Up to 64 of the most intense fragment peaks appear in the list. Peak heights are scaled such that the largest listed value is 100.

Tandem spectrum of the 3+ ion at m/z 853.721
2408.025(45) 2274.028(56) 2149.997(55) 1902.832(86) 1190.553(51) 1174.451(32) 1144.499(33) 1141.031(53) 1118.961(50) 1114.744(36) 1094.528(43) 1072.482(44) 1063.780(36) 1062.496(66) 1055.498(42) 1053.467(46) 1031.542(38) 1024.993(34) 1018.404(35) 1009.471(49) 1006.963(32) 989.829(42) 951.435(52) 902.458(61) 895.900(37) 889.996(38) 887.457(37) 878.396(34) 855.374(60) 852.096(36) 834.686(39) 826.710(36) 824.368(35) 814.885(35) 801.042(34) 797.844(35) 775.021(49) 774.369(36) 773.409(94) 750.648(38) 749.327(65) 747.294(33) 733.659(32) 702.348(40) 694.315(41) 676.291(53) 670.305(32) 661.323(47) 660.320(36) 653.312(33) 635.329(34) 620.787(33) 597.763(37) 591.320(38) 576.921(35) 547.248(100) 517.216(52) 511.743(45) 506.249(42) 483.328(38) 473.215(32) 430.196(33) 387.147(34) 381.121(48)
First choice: ASQEEIGHLQM[+15.9949]EQC[+57.0215]ELLEDQR
ID confidence: very strong
Mods: oxidation on M11 and carbamidomethylation on C14 | Formula: C103H167N31O41S2 | Backbone bonds with an ion: 10 of 20 | Protein: Coiled-coil domain-containing protein 136 (Ccdc136, Q3TVA9) | Observed mass: 2558.141 Da | Residues the ladder does not order: A1-E4, E5-I6, G7-L9, Q10-M11, E18-R21
What each peak is: 547.248: y4 | 620.787: b11^2+ | 660.320: y5 | 676.291: b12-H2O^2+ | 749.327: b13^2+ | 773.409: y6 | 797.844: y12^2+ | 902.458: y7 | 951.435: y15^2+ | 1006.963: b17^2+ | 1062.496: y8 | 1072.482: y17^2+ | 1190.553: y9

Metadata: Organism: Mus musculus. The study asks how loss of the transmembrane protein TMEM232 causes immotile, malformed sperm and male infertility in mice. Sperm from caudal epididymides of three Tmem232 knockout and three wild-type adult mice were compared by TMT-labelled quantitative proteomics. Sample details: material: sperm from caudal epididymis; time: 8 weeks old; multiplexed genotypes: Tmem232 knockout and wild type. enzyme=trypsin. The spectra were recorded on timsTOF Pro. The software merged each recognised isotope cluster into one peak at charge 1.